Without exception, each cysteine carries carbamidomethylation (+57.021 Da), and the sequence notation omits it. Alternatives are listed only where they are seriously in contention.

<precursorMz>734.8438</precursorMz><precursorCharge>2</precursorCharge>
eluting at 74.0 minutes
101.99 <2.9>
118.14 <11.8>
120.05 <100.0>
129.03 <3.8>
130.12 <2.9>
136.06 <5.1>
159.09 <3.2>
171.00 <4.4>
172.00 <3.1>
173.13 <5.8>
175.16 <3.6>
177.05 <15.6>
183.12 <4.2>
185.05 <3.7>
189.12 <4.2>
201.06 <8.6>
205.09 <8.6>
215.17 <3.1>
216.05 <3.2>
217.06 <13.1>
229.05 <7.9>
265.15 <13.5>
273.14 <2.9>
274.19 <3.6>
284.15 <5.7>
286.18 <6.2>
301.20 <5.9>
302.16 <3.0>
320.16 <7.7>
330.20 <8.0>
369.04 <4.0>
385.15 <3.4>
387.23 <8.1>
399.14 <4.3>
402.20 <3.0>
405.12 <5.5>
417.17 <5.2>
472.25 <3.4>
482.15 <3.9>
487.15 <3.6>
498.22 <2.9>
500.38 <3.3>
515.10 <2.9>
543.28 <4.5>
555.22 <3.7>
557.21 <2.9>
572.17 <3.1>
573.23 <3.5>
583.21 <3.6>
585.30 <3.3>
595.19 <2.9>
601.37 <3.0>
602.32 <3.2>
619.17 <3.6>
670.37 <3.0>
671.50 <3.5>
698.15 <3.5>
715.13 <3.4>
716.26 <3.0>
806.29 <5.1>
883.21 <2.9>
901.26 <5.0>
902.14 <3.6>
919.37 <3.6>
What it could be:
* TDLSTTNGELDGFV: 99%
Mods: none
Chemical formula: C62H97N15O26
Error: +0.1 ppm
Matched intensity: 41%
Bonds covered: 6 of 13
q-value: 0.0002
Taxon: Salmonella phage
Ions assigned: {"118.14": "y1+", "120.05": "immonium F", "189.12": "a2+", "217.06": "b2+", "265.15": "y2+", "330.20": "b3+", "399.14": "b4-H2O+", "417.17": "b4+", "601.37": "b6-H2O+", "919.37": "b9+"}

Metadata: The sample originates from Salmonella phage SPN3US. Experimental condition: material: cells; medium: M9CA medium with glucose. Peptides were produced with trypsin as the protease. Recorded on Orbitrap Fusion Lumos. The fragment scans are low resolution (about ±0.5 m/z).